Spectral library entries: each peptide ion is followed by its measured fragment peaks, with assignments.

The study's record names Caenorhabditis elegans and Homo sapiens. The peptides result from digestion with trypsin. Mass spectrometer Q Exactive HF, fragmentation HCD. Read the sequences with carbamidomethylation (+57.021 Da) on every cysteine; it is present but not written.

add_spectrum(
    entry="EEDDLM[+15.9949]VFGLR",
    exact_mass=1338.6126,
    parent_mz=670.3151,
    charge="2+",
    ms2={136.076: 100, 120.081: (79, "Imm-F"), 284.172: 68, 110.072: 66, 202.083: 63, 235.108: 57, 775.411: 55, 174.088: 53, 147.113: 52, 175.120: (51, "y1"), 207.113: 43, 129.103: 38, 922.480: 38, 1037.508: 37, 266.161: 34, 130.087: 33, 591.364: (32, "y5"), 447.236: 30, 157.061: 29, 102.056: (28, "a1"), 300.156: 28, 101.071: 27, 345.225: (27, "y3"), 241.082: (27, "b2-H2O"), 492.297: (26, "y4"), 674.407: 25, 876.463: 24, 201.124: 23, 157.133: 23, 647.353: 22, 187.145: 22, 1138.556: 22, 185.129: 21, 185.165: 21, 129.066: 21, 341.153: 20, 316.151: 19, 1017.539: (19, "y9-CH4SO"), 471.137: (19, "b4-H2O"), 676.386: 19, 173.129: 19, 301.129: 18, 1154.555: 18, 231.097: (18, "a2"), 285.120: 18, 143.118: 18, 171.077: 17, 156.077: 17, 268.092: 17, 718.393: 17, 805.425: 16, 286.103: 16, 215.140: 16, 199.181: 15, 187.108: 15, 545.343: 15, 217.082: 15, 1039.524: 15, 213.087: 15, 418.153: 15, 272.127: 14, 356.106: (14, "b3-H2O"), 629.314: 14, 209.105: 13, 251.103: 13, 189.087: 13, 350.134: 13, 298.139: 12, 776.389: 12, 738.393: (12, "y6"), 1006.523: 12, 560.320: 12, 272.170: 11, 1225.595: 11, 183.149: 11, 184.072: 11, 185.055: 11, 213.160: 10, 902.510: (10, "y8-CH4SO"), 159.076: 10, 183.113: 10, 199.072: 10, 218.150: 10, 1000.589: 10, 999.582: 10, 288.204: (9, "y2"), 259.092: (9, "b2"), 243.133: 9, 143.082: 9, 115.050: 9, 267.112: 9, 812.367: 9, 787.477: 9, 304.113: 9, 211.144: 9, 229.119: 9, 687.404: 9, 388.258: 8, 226.119: 8, 195.076: 8}
)
Conf.: 99%

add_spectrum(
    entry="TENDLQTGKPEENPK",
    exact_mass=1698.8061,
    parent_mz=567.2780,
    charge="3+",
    ms2={129.102: (100, "y1-H2O"), 147.113: (80, "y1"), 203.103: (78, "a2"), 713.347: (44, "y6"), 175.120: 38, 890.408: 36, 130.087: (34, "y1-NH3"), 185.092: 33, 201.124: 31, 231.097: (30, "b2"), 244.167: (27, "y2"), 230.077: 26, 735.365: (25, "y13²⁺"), 558.270: 25, 202.108: 25, 136.076: 24, 343.162: (22, "internal NDL"), 469.363: 21, 133.061: 21, 140.071: 20, 169.097: 19, 260.196: 18, 341.219: 18, 168.066: 17, 471.371: 17, 226.119: 16, 129.066: 16, 120.081: 16, 204.134: 16, 186.124: 15, 213.087: (15, "b2-H2O"), 470.189: (15, "internal PEEN"), 819.397: 15, 173.092: 15, 999.517: (14, "y9"), 242.150: 14, 387.248: 14, 143.082: 13, 445.707: 13, 555.774: (13, "y10-NH3²⁺"), 244.092: 13, 181.062: 12, 215.140: 12, 358.209: (11, "y3"), 357.178: (11, "y6²⁺"), 128.071: 11, 228.135: 11, 549.285: 11, 141.103: 11, 241.082: 11, 187.071: 10, 274.122: 10, 128.082: 10, 199.072: 10, 898.461: (10, "y8"), 159.076: 10, 268.164: 10, 500.258: (10, "y9²⁺"), 226.155: (10, "y2-H2O"), 200.140: 9, 217.081: 9, 317.218: 9, 235.106: 9, 620.832: (9, "y11²⁺"), 225.122: 9, 240.098: 9, 216.099: 9, 171.076: 9, 119.082: 9, 359.192: 8, 547.256: 8, 226.084: 8, 141.066: 8, 302.714: 8, 555.277: (8, "y10-H2O²⁺"), 211.108: 8, 173.129: 8, 197.127: 8, 157.097: 8, 183.113: 8, 218.151: 8, 801.372: 8, 242.185: 8, 152.070: 8, 793.337: 8, 865.379: 8, 143.118: 8, 227.066: 8, 508.031: 8, 243.135: 8, 171.113: 7, 187.107: 7, 185.129: 7, 534.253: (7, "b10-NH3²⁺"), 464.208: 7, 230.113: 7, 181.045: 7, 202.087: 7, 213.123: 7, 311.865: 7}
)
Conf.: 99%